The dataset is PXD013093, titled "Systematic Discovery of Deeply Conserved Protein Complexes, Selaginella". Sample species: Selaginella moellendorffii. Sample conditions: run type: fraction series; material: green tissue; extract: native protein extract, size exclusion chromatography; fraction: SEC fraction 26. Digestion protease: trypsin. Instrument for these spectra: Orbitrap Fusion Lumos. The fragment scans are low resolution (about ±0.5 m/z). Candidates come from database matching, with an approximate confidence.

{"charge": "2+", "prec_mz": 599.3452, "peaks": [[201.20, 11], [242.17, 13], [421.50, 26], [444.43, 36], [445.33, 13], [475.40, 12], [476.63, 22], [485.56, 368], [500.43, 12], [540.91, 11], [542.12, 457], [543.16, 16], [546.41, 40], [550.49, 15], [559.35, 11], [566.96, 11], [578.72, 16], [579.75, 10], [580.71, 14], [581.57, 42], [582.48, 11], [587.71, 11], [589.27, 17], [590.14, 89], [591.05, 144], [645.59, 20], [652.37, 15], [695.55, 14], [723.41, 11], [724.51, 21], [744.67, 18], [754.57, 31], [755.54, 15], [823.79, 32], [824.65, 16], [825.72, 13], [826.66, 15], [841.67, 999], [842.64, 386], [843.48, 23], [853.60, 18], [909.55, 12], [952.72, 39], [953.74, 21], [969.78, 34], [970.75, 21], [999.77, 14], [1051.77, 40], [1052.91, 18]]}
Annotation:
841.67	y8
542.12	y10^2
842.64	y8 13C
485.56	y9^2
590.14	p-H2O^2
1051.77	b10
444.43	y4
969.78	y9
823.79	y8-H2O
754.57	b7
421.50	y8^2
476.63	y9-H2O^2
970.75	y9 13C
1052.91	b10 13C
755.54	b7 13C
445.33	y4 13C
Matches:
1. DIKPGQDVVVK (prob. 99%)
Chemical formula: C53H92N14O17
Calculated monoisotopic mass: 1196.6765 Da
Matched intensity: 79%
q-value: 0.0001
From protein: Aconitate hydratase (SELMODRAFT_132907, D8T624)
Observed mass: 1196.676 Da
Residues whose order the peaks leave open: P4-D7